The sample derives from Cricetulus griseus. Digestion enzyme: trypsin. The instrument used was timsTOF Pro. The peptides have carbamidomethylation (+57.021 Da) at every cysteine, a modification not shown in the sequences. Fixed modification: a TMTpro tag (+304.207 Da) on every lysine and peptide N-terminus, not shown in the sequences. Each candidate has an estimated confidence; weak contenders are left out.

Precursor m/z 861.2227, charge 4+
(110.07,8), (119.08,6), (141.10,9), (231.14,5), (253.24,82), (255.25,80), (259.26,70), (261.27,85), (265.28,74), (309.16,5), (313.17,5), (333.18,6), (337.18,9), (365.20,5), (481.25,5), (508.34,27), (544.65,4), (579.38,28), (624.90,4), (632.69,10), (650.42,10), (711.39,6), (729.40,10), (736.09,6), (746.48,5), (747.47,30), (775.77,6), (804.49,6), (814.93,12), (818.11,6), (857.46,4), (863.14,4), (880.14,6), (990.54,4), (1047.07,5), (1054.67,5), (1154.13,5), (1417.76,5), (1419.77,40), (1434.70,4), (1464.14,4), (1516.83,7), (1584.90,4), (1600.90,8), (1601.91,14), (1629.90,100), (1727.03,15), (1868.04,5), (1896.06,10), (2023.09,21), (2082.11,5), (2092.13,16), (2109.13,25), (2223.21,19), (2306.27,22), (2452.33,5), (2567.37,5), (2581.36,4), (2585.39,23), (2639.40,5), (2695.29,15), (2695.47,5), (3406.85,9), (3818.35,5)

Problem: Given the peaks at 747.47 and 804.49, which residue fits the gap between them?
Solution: The two peaks differ by 57.02; this matches glycine (G), residue mass 57.02.

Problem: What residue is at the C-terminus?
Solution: Lysine, K.

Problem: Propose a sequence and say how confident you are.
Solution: {"TEGHEEKPLPPAQSLTQEGGPAAGK": "very high"}

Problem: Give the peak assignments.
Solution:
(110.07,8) imm. H, (119.08,6) ?, (141.10,9) ?, (231.14,5) ?, (253.24,82) ?, (255.25,80) ?, (259.26,70) ?, (261.27,85) ?, (265.28,74) ?, (309.16,5) ?, (313.17,5) ?, (333.18,6) ?, (337.18,9) ?, (365.20,5) ?, (481.25,5) ?, (508.34,27) y2, (544.65,4) ?, (579.38,28) y3, (624.90,4) ?, (632.69,10) ?, (650.42,10) y4, (711.39,6) ?, (729.40,10) b4, (736.09,6) ?, (746.48,5) ?, (747.47,30) y5, (775.77,6) ?, (804.49,6) y6, (814.93,12) ?, (818.11,6) b17^3, (857.46,4) ?, (863.14,4) ?, (880.14,6) b19^3, (990.54,4) y8, (1047.07,5) b14-17^2, (1054.67,5) ?, (1154.13,5) b16-17^2, (1417.76,5) ?, (1419.77,40) b7, (1434.70,4) ?, (1464.14,4) ?, (1516.83,7) b8, (1584.90,4) ?, (1600.90,8) ?, (1601.91,14) a9, (1629.90,100) b9, (1727.03,15) ?, (1868.04,5) ?, (1896.06,10) ?, (2023.09,21) b13, (2082.11,5) ?, (2092.13,16) b14-18, (2109.13,25) ?, (2223.21,19) b15, (2306.27,22) b16-18, (2452.33,5) b17, (2567.37,5) ?, (2581.36,4) b18, (2585.39,23) ?, (2639.40,5) ?, (2695.29,15) ?, (2695.47,5) b20, (3406.85,9) ?, (3818.35,5) ?

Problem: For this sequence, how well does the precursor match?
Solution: Against the calculated m/z of 861.2253, the error is -3.0 ppm.

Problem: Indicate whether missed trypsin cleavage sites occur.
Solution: Zero missed sites.

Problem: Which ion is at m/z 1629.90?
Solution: m/z 1629.90: b9, the first 9 residues (TEGHEEKPL), charge 1+.